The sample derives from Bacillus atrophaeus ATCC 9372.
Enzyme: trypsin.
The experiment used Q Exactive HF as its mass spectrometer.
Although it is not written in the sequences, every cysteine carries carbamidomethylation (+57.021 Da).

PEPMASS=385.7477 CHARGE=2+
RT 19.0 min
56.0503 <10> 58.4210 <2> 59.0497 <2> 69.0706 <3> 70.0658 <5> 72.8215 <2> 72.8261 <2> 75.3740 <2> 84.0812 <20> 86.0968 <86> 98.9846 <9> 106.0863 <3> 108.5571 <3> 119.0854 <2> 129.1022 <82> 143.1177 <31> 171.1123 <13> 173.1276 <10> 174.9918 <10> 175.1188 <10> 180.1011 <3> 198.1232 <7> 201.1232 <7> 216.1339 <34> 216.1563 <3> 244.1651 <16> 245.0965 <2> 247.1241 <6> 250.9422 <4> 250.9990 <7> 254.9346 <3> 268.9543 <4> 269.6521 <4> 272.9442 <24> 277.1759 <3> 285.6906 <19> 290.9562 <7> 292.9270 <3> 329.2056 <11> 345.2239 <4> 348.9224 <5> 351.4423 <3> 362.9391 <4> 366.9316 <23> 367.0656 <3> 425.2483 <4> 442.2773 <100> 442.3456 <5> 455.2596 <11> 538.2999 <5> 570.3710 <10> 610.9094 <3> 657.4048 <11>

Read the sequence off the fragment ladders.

The precursor, m/z 385.7477 with charge state 2+, has neutral mass 769.481 Da.

Stepping through the y ions from the C-terminus, beginning from water plus a proton (19.018):
y1 175.1188: +156.1010 = R
y3 345.2239: +170.1051 = maybe A + V, or G + L/I; order not shown
y4 442.2773: +97.0534 = P
y5 570.3710: +128.0937 = K
y6 657.4048: +87.0338 = S
Last y ion to MH+: 113.08 = L/I

What the steps support is LSKP[gap 170.1051]R; they leave the rest open. Read L as L or I.

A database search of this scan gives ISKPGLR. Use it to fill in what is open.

GL accounts for the 170.1051 gap (calc. 170.106).
The peptide's calculated mass is 769.481 Da.

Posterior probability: 99%
Peak labels: 70.0658 (immonium P), 84.0812 (immonium K-17), 86.0968 (immonium L/I), 143.1177 (int. GL-28), 171.1123 (int. GL), 173.1276 (a(2)), 175.1188 (y(1)), 198.1232 (int. SK-18), 201.1232 (b(2)), 216.1339 (int. SK), 277.1759 (y(5)-17(2+)), 285.6906 (y(5)(2+)), 329.2056 (y(6)(2+)), 345.2239 (y(3)), 425.2483 (y(4)-17), 442.2773 (y(4)), 570.3710 (y(5)), 657.4048 (y(6))